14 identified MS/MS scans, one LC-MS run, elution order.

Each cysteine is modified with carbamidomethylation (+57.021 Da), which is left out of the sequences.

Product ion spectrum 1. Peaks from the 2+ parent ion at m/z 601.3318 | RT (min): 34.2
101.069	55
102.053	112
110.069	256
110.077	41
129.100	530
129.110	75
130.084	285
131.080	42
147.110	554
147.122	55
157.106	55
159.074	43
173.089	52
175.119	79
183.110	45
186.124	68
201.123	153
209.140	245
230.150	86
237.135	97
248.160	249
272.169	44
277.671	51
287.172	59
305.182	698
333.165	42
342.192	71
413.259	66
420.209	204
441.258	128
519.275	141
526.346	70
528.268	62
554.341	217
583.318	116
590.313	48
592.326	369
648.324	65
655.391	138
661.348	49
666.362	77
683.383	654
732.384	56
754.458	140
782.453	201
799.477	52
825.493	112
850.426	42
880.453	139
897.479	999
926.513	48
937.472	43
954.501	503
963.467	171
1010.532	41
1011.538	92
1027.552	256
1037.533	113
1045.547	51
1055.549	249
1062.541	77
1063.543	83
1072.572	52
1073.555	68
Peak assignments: 147.110 is y1 +K, 248.160 is y2 +T, 305.182 is y3 +G, 420.209 is y4 +D, 519.275 is y5 +V, 648.324 is y6 +E, 1045.547 is y10, 342.192 is b3 +RGQ, 441.258 is b4 +V, 554.341 is b5 +L, 277.671 is b5++, 683.383 is b6 +E, 782.453 is b7 +V, 897.479 is b8 +D, 954.501 is b9 +G, 1055.549 is b10 +T, 130.084 is y1-NH3, 230.150 is y2-H2O, 287.172 is y3-H2O, 1027.552 is y10-H2O, 666.362 is b6-NH3, 880.453 is b8-NH3, 937.472 is b9-NH3, 1037.533 is b10-H2O, 413.259 is a4, 526.346 is a5, 655.391 is a6, 754.458 is a7, 592.326 is precursor-H2O++
Possible sequences: {"RGQVLEVDGTK": "99%"}

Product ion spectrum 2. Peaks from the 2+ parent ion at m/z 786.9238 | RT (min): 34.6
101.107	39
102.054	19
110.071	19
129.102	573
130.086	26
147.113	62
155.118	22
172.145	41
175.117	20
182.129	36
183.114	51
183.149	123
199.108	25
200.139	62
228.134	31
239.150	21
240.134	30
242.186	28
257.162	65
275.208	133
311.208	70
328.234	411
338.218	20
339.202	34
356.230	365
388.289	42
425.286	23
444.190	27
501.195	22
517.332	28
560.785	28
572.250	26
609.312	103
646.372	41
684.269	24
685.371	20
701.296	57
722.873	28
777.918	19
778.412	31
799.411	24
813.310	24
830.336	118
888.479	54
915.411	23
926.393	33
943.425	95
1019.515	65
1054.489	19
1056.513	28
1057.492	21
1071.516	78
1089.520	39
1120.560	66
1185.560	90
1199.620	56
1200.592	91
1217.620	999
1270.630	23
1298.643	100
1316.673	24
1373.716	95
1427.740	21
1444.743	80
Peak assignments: 147.113 is y1 +K, 275.208 is y2 +K, 388.289 is y3 +L, 517.332 is y4 +E, 646.372 is y5 +E, 888.479 is y7 +NQ, 1019.515 is y8 +M, 1120.560 is y9 +T, 560.785 is y9++, 1217.620 is y10 +P, 609.312 is y10++, 1316.673 is y11 +V, 1373.716 is y12 +G, 1444.743 is y13 +A, 722.873 is y13++, 200.139 is b2 +KA, 257.162 is b3 +G, 356.230 is b4 +V, 685.371 is b7 +PTM, 799.411 is b8 +N, 1056.513 is b10 +QE, 1185.560 is b11 +E, 1298.643 is b12 +L, 129.102 is y1-H2O, 130.086 is y1-NH3, 1199.620 is y10-H2O, 1200.592 is y10-NH3, 1427.740 is y13-NH3, 182.129 is b2-H2O, 183.114 is b2-NH3, 239.150 is b3-H2O, 240.134 is b3-NH3, 338.218 is b4-H2O, 339.202 is b4-NH3, 101.107 is a1, 172.145 is a2, 328.234 is a4, 777.918 is precursor-H2O++, 778.412 is precursor-NH3++, 199.108 is int PT, 228.134 is int AGV, 242.186 is int LK, 444.190 is int PTMN, 501.195 is int NQEE, 572.250 is int PTMNQ, 701.296 is int PTMNQE, 102.054 is E immonium
Possible sequences: {"KAGVPTMNQEELKK": "99%"}

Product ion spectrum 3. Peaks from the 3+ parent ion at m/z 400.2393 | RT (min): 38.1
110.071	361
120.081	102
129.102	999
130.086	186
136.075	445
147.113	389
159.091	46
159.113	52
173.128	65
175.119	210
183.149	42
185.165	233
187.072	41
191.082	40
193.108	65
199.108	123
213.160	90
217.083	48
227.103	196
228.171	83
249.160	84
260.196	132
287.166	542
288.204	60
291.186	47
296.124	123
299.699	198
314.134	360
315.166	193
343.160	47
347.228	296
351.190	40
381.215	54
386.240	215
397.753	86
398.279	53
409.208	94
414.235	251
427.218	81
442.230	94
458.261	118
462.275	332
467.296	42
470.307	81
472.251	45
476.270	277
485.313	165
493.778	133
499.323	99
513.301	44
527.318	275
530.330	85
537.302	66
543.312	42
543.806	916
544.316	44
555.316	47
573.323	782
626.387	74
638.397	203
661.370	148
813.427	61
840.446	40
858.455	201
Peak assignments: 147.113 is y1 +K, 260.196 is y2 +I, 347.228 is y3 +S, 476.270 is y4 +E, 573.323 is y5 +P, 287.166 is y5++, 858.455 is y8 +GEV, 493.778 is y9++ +K, 543.312 is y10++ +V, 213.160 is b2 +IV, 398.279 is b4 +KG, 527.318 is b5 +E, 626.387 is b6 +V, 129.102 is y1-H2O, 130.086 is y1-NH3, 458.261 is y4-H2O, 555.316 is y5-H2O, 840.446 is y8-H2O, 185.165 is a2, 499.323 is a5, 296.124 is int PES-H2O, 314.134 is int PES, 315.166 is int KGE, 414.235 is int VKGE, 427.218 is int PESI
Possible sequences: {"IVKGEVPESIK": "99%"}

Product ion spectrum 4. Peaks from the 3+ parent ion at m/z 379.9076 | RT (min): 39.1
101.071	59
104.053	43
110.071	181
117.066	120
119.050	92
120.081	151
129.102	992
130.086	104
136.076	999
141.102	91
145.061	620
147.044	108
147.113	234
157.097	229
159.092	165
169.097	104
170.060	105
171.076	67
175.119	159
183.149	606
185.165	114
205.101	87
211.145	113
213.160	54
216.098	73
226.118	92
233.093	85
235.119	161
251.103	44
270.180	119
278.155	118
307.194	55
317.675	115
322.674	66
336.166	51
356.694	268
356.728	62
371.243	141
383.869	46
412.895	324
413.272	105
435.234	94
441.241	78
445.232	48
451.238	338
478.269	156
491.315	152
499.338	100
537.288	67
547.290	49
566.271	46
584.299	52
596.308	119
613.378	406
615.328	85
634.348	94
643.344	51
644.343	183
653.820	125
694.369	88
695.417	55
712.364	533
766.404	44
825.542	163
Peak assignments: 175.119 is y1 +R, 371.243 is y3 +PV, 499.338 is y4 +K, 613.378 is y5 +N, 307.194 is y5++, 356.728 is y6++ +V, 825.542 is y7 +I, 413.272 is y7++, 491.315 is y9++ +GV, 157.097 is b2 +GV, 695.417 is y6-NH3, 129.102 is a2, 270.180 is int GVI
Possible sequences: {"GVGVIVNKPVR": "99%"}

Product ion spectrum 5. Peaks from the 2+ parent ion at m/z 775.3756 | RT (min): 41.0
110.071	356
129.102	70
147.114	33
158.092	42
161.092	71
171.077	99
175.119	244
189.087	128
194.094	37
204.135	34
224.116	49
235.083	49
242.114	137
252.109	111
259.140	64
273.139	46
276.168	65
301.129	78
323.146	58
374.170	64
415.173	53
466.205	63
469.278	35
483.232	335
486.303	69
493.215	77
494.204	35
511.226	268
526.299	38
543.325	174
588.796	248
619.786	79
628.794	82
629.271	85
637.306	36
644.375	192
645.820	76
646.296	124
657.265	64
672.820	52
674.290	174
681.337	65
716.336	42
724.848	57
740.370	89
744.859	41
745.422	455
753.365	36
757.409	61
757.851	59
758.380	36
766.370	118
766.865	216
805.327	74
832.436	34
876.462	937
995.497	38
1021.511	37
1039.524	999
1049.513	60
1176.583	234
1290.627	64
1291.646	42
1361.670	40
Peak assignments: 175.119 is y1 +R, 276.168 is y2 +T, 486.303 is y4 +PI, 543.325 is y5 +G, 644.375 is y6 +T, 745.422 is y7 +T, 876.462 is y8 +M, 1039.524 is y9 +Y, 1176.583 is y10 +H, 588.796 is y10++, 1290.627 is y11 +N, 645.820 is y11++, 1361.670 is y12 +A, 681.337 is y12++, 724.848 is y13++ +S, 189.087 is b2 +TS, 374.170 is b4 +AN, 511.226 is b5 +H, 674.290 is b6 +Y, 805.327 is b7 +M, 158.092 is y1-NH3, 259.140 is y2-NH3, 469.278 is y4-NH3, 526.299 is y5-NH3, 1021.511 is y9-H2O, 637.306 is y11-NH3++, 672.820 is y12-NH3++, 716.336 is y13-NH3++, 171.077 is b2-H2O, 242.114 is b3-H2O, 493.215 is b5-H2O, 494.204 is b5-NH3, 657.265 is b6-NH3, 628.794 is b12-H2O++, 161.092 is a2, 483.232 is a5, 646.296 is a6, 766.370 is precursor-H2O++, 766.865 is precursor-NH3++, 224.116 is int NH-CO, 252.109 is int NH, 301.129 is int HY, 323.146 is int ANH, 415.173 is int NHY, 110.071 is H immonium
Possible sequences: {"TSANHYMTTGPITR": "99%"}

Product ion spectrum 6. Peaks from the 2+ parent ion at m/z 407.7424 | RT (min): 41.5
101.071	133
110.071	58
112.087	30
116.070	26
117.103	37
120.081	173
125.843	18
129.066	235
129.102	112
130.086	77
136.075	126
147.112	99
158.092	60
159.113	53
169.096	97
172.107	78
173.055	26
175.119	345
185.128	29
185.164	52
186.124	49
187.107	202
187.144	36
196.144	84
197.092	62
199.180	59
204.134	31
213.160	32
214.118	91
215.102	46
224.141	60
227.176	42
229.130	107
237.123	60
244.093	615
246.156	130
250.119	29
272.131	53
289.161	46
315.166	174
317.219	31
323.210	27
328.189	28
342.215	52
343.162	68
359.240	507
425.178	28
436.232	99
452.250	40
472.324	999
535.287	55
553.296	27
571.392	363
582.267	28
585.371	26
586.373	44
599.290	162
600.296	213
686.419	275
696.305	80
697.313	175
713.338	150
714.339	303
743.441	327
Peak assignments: 175.119 is y1 +R, 246.156 is y2 +A, 359.240 is y3 +I, 472.324 is y4 +I, 571.392 is y5 +V, 686.419 is y6 +D, 743.441 is y7 +G, 129.066 is b2 +AG, 244.093 is b3 +D, 343.162 is b4 +V, 158.092 is y1-NH3, 229.130 is y2-NH3, 342.215 is y3-NH3, 101.071 is a2, 315.166 is a4, 173.055 is int GD, 185.128 is int IA, 185.164 is int VI-CO, 187.107 is int DV-CO, 199.180 is int II-CO, 213.160 is int VI, 215.102 is int DV, 227.176 is int II, 328.189 is int DVI, 112.087 is R-NH3 immonium
Possible sequences: {"AGDVIIAR": "99%"}

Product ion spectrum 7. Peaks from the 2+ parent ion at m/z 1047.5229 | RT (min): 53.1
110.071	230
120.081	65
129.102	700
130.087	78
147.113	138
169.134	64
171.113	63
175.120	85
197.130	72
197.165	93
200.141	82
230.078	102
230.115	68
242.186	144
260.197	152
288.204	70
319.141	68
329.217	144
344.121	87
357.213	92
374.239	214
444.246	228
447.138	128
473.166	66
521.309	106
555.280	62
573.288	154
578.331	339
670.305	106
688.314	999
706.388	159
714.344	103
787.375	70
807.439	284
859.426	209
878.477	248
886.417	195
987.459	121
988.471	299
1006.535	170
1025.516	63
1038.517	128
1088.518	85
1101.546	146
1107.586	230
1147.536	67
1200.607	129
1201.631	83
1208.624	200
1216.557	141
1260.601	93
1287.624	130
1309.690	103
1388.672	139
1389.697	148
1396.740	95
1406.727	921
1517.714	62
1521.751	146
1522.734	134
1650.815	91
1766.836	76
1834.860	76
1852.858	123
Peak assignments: 147.113 is y1 +K, 260.197 is y2 +I, 374.239 is y3 +N, 521.309 is y4 +F, 578.331 is y5 +G, 706.388 is y6 +Q, 807.439 is y7 +T, 878.477 is y8 +A, 1006.535 is y9 +Q, 1107.586 is y10 +T, 1208.624 is y11 +T, 1309.690 is y12 +T, 1406.727 is y13 +P, 1521.751 is y14 +D, 1650.815 is y15 +E, 1852.858 is y17 +SD, 242.186 is b2 +KL, 329.217 is b3 +S, 444.246 is b4 +D, 573.288 is b5 +E, 688.314 is b6 +D, 886.417 is b8 +PT, 987.459 is b9 +T, 1088.518 is b10 +T, 1216.557 is b11 +Q, 1287.624 is b12 +A, 1388.672 is b13 +T, 787.375 is b15++ +QG, 1834.860 is b17 +FN, 129.102 is y1-H2O, 130.087 is y1-NH3, 357.213 is y3-NH3, 1389.697 is y13-NH3, 555.280 is b5-H2O, 670.305 is b6-H2O, 1038.517 is precursor-H2O++, 230.115 is int TQ, 319.141 is int GFN, 447.138 is int SDED, 120.081 is F immonium
Possible sequences: {"KLSDEDPTTTQATQGFNIK": "99%"}

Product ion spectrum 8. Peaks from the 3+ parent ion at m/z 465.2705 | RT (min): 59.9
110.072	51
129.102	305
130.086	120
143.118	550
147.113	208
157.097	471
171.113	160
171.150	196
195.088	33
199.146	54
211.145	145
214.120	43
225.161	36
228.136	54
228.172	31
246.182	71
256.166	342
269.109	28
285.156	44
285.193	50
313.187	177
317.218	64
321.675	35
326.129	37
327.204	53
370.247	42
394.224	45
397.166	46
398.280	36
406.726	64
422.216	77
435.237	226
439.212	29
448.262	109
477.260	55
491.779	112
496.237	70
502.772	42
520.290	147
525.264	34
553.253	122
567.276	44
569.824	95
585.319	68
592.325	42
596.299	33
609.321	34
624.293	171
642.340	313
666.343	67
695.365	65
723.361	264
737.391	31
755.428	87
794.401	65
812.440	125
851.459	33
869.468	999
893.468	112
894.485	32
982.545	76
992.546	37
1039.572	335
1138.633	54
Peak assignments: 147.113 is y1 +K, 246.182 is y2 +V, 317.218 is y3 +A, 448.262 is y4 +M, 585.319 is y5 +H, 642.340 is y6 +G, 321.675 is y6++, 755.428 is y7 +L, 812.440 is y8 +G, 406.726 is y8++, 869.468 is y9 +G, 435.237 is y9++, 982.545 is y10 +L, 491.779 is y10++, 1039.572 is y11 +G, 520.290 is y11++, 1138.633 is y12 +V, 569.824 is y12++, 157.097 is b2 +VG, 256.166 is b3 +V, 130.086 is y1-NH3, 129.102 is a2, 228.172 is a3, 143.118 is int GL-CO, 171.113 is int GL, 171.150 is int VV-CO, 195.088 is int GH, 199.146 is int VV, 228.136 is int GLG, 269.109 is int HM, 285.156 is int GLGG, 313.187 is int GVVG, 326.129 is int GHM, 327.204 is int VGLG, 397.166 is int GHMA, 439.212 is int LGHM, 110.072 is H immonium
Possible sequences: {"VGVVGLGGLGHMAVK": "99%"}

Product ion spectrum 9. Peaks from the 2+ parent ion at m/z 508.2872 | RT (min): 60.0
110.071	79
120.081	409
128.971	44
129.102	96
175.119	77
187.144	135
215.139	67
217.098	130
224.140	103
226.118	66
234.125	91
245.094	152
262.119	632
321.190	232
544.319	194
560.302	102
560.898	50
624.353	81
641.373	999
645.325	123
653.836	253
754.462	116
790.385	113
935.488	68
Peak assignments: 175.119 is y1 +R, 544.319 is y5, 641.373 is y6 +P, 321.190 is y6++, 754.462 is y7 +L, 262.119 is b2 +FN, 245.094 is b2-NH3, 234.125 is a2, 226.118 is int PGA, 120.081 is F immonium
Possible sequences: {"FNLPGALQR": "98%"}

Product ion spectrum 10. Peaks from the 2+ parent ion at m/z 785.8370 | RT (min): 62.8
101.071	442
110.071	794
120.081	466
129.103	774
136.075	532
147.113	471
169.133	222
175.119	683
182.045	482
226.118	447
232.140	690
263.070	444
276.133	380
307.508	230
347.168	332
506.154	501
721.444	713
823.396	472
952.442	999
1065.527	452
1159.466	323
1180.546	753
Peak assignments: 175.119 is y1 +R, 232.140 is y2 +G, 347.168 is y3 +D, 823.396 is y7, 952.442 is y8 +E, 1065.527 is y9 +I, 1180.546 is y10 +D, 263.070 is b2 +DM[Oxidation], 506.154 is b4 +QD, 101.071 is Q immonium, 120.081 is F immonium
Possible sequences: {"DM[Oxidation]QDIEFTVEDGR": "99%"}

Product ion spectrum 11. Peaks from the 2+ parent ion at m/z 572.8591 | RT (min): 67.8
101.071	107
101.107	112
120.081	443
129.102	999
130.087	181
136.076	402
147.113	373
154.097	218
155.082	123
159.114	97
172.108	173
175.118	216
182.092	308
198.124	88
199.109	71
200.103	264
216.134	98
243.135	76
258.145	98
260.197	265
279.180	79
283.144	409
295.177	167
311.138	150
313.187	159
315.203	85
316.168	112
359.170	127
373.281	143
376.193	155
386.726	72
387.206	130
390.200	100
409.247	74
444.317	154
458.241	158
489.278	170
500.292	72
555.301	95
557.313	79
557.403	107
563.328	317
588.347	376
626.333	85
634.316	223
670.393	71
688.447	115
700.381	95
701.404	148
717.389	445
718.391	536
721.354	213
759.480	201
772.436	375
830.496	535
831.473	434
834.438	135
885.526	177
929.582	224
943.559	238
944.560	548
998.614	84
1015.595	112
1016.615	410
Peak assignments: 147.113 is y1 +K, 260.197 is y2 +L, 373.281 is y3 +L, 444.317 is y4 +A, 557.403 is y5 +L, 688.447 is y6 +M, 759.480 is y7 +A, 929.582 is y9 +VA, 1016.615 is y10 +S, 216.134 is b2 +KS, 315.203 is b3 +V, 701.404 is b7, 772.436 is b8 +A, 386.726 is b8++, 885.526 is b9 +L, 998.614 is b10 +L, 129.102 is y1-H2O, 130.087 is y1-NH3, 500.292 is y10-NH3++, 198.124 is b2-H2O, 199.109 is b2-NH3, 101.107 is a1, 258.145 is int SVA, 316.168 is int AML, 387.206 is int AAML
Possible sequences: {"KSVAAMLALLK": "99%"}

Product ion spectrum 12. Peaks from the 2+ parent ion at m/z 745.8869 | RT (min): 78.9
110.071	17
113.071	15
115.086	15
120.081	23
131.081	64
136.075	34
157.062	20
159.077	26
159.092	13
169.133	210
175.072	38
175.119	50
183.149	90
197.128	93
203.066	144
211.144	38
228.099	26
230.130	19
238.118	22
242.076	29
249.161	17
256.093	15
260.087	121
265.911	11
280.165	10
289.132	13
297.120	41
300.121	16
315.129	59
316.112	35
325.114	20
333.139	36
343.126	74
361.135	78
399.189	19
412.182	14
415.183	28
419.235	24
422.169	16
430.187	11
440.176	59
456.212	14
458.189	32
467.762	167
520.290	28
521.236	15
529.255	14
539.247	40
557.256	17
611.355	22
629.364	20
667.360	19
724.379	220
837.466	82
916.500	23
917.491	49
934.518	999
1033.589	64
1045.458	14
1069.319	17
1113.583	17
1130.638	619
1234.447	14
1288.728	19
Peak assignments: 175.119 is y1 +R, 520.290 is y4 +TIM, 667.360 is y5 +F, 724.379 is y6 +G, 837.466 is y7 +I, 419.235 is y7++, 934.518 is y8 +P, 467.762 is y8++, 1033.589 is y9 +V, 1130.638 is y10 +P, 203.066 is b2 +SD, 260.087 is b3 +G, 361.135 is b4 +T, 458.189 is b5 +P, 557.256 is b6 +V, 289.132 is y2-NH3, 916.500 is y8-H2O, 917.491 is y8-NH3, 242.076 is b3-H2O, 343.126 is b4-H2O, 440.176 is b5-H2O, 539.247 is b6-H2O, 175.072 is a2, 333.139 is a4, 131.081 is int GT-CO, 159.077 is int GT, 169.133 is int PV-CO, 183.149 is int PI-CO, 197.128 is int PV, 211.144 is int PI, 611.355 is int PVPIGF, 629.364 is int PIGFTI, 120.081 is F immonium
Possible sequences: {"SDGTPVPIGFTIMR": "99%"}

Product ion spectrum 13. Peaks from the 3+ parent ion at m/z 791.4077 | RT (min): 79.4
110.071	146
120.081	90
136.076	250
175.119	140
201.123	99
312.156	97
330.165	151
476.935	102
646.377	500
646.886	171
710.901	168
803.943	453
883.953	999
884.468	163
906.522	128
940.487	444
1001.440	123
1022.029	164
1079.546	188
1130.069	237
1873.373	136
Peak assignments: 175.119 is y1 +R, 646.377 is y12++, 710.901 is y13++ +E, 803.943 is y14++ +W, 883.953 is y15++ +C, 940.487 is y16++ +L, 1022.029 is y17++ +Y, 1079.546 is y18++ +D, 1130.069 is y19++ +T, 330.165 is b3 +ITD, 906.522 is y8-NH3, 312.156 is b3-H2O, 136.076 is Y immonium
Possible sequences: {"ITDYLCWEGPTIPRPVLEGR": "90%"}

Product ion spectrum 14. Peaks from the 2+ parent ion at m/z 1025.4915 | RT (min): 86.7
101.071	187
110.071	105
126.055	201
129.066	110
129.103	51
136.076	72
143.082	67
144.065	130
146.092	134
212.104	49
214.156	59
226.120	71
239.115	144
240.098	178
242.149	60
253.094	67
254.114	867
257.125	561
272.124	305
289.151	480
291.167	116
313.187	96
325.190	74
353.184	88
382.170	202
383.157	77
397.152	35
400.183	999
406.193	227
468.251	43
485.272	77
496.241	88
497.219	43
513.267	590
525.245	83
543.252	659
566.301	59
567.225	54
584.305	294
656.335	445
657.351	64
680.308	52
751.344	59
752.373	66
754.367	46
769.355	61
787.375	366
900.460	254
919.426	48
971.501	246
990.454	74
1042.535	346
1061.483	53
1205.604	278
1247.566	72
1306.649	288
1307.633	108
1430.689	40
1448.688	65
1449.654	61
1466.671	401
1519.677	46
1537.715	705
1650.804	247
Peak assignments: 291.167 is y3 +SGK, 406.193 is y4 +D, 543.252 is y5 +H, 656.335 is y6 +L, 787.375 is y7 +M, 900.460 is y8 +L, 971.501 is y9 +A, 1042.535 is y10 +A, 1205.604 is y11 +Y, 1306.649 is y12 +T, 1466.671 is y13 +C, 1537.715 is y14 +A, 769.355 is y14++, 1650.804 is y15 +L, 144.065 is b1 +[Acetyl]-T, 272.124 is b2 +Q, 400.183 is b3 +Q, 513.267 is b4 +L, 584.305 is b5 +A, 129.103 is y1-H2O, 525.245 is y5-H2O, 1449.654 is y13-NH3, 254.114 is b2-H2O, 382.170 is b3-H2O, 383.157 is b3-NH3, 496.241 is b4-NH3, 485.272 is a4, 143.082 is int AA, 214.156 is int QL-CO, 242.149 is int QL, 253.094 is int HD, 257.125 is int QQ, 313.187 is int QLA, 497.219 is int MLHD, 101.071 is Q immonium, 110.071 is H immonium, 136.076 is Y immonium
Possible sequences: {"[Acetyl]-TQQLACTYAALMLHDSGK": "99%"}

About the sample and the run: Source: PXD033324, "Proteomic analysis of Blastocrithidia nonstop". Proteomic analysis of the trypanosomatid Blastocrithidia nonstop (strain p57), which uses an unusual genetic code, was carried out to confirm that in-frame stop codons are translated. there are no comparison groups. Experimental condition: organism: Blastocrithidia nonstop; strain: p57; material: cells; extract: tryptic peptides (FASP). The digest was prepared with trypsin. MS/MS on LTQ Orbitrap Elite, fragmentation by HCD.